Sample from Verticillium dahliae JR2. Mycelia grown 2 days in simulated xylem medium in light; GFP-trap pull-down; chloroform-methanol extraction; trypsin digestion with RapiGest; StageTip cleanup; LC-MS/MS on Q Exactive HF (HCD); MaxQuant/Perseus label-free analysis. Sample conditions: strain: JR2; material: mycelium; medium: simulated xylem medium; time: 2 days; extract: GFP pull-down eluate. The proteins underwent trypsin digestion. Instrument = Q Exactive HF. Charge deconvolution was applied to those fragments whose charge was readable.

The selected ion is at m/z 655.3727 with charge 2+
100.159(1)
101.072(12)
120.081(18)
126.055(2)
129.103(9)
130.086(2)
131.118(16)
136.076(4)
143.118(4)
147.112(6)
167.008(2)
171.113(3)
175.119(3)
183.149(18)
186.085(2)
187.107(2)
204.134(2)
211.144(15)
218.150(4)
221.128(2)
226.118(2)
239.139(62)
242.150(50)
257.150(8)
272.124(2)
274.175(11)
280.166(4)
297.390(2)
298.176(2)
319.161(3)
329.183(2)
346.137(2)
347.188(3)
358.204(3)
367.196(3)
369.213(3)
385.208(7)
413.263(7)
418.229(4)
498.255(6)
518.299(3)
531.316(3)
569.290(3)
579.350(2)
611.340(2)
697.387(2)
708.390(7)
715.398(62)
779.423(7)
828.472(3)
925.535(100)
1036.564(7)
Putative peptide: [Acetyl]-TLQPLPSLAEAK
Match probability: 99%
Error: +1.5 ppm
Intensity explained: 81%
Peaks accounted for:
immonium Q	101.07
y1-H2O	129.10
y1-NH3	130.09
y1	147.11
internal PL-CO	183.15
internal PL	211.14
y2	218.15
internal QP	226.12
b2-H2O	239.14
internal LQ	242.15
b2	257.15
internal AEA	272.12
internal LPS-H2O	280.17
internal LPS	298.18
y3-H2O	329.18
y3	347.19
y7 2+	358.20
b3-H2O	367.20
internal PSLA	369.21
b3	385.21
y4	418.23
internal PSLAE	498.26
y10-H2O 2+	518.30
y5	531.32
internal PSLAEA	569.29
internal PLPSLA	579.35
y7-H2O	697.39
y7	715.40
b7	779.42
y9	925.54
y10-NH3	1036.56